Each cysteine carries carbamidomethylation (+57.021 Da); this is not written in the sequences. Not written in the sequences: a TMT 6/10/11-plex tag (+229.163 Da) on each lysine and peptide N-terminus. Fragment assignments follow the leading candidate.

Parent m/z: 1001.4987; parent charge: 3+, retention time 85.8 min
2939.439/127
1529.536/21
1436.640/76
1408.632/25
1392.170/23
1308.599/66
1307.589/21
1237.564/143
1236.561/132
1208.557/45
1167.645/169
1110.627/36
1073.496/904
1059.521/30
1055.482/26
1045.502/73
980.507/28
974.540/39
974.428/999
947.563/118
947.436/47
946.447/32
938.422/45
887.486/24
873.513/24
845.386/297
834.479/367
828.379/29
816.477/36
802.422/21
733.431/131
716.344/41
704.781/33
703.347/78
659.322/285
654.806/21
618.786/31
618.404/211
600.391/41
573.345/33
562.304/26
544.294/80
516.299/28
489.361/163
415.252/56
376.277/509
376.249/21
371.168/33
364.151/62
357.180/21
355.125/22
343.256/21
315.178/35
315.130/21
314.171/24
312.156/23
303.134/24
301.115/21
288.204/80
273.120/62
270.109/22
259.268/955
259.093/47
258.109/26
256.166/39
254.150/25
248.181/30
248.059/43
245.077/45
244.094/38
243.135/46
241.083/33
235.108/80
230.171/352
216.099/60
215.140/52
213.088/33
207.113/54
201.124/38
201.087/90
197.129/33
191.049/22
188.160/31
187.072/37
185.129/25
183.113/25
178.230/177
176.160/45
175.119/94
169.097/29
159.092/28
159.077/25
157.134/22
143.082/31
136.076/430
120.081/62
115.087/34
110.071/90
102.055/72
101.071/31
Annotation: 101.07 is imm(Q); 102.06 is imm(E); 136.08 is imm(Y); 157.13 is internal LA-CO; 159.08 is internal AS; 185.13 is internal LA; 187.07 is internal GE; 197.13 is internal IT-H2O; 201.09 is internal AE; 207.11 is internal YA-CO; 215.14 is internal IT; 216.10 is internal SQ; 230.17 is intact tag; 235.11 is internal YA; 241.08 is internal EE-H2O; 243.14 is internal EL; 244.09 is internal NE; 245.08 is internal EN(deam); 259.09 is internal EE; 273.12 is internal SQG; 314.17 is internal AEL; 364.15 is internal YAE; 376.28 is y1; 415.25 is b2; 489.36 is y2; 516.30 is a3; 544.29 is b3; 600.39 is y3-H2O; 618.40 is y3; 659.32 is b4; 716.34 is b5; 733.43 is y4; 834.48 is y5; 845.39 is b6; 947.56 is y6; 974.43 is b7; 1045.50 is a8; 1055.48 is b8-H2O; 1073.50 is b8; 1110.63 is y7; 1167.65 is y8; 1236.56 is b9; 1237.56 is b9 M+1; 1307.59 is b10; 1436.64 is b11
Possible identities:
  ANEN(deam)GEEVYAELASQGYITDEIK	0.99
PTMs: deamidation on N4 | Monoisotopic mass: 3001.4810 Da | Error: -2.2 ppm | Cleavages seen: 18 of 22 | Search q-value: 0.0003 | Residues the ladder does not order: A1-N2, L12-Q15

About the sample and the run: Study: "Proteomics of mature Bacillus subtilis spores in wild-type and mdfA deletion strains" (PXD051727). The origin of the sample is Bacillus subtilis PY79. Experimental condition: strain: PY79; material: mature spores; extract: high pH reversed-phase peptide fraction; fraction: 1. The proteins underwent trypsin digestion. MS instrument: Orbitrap Fusion.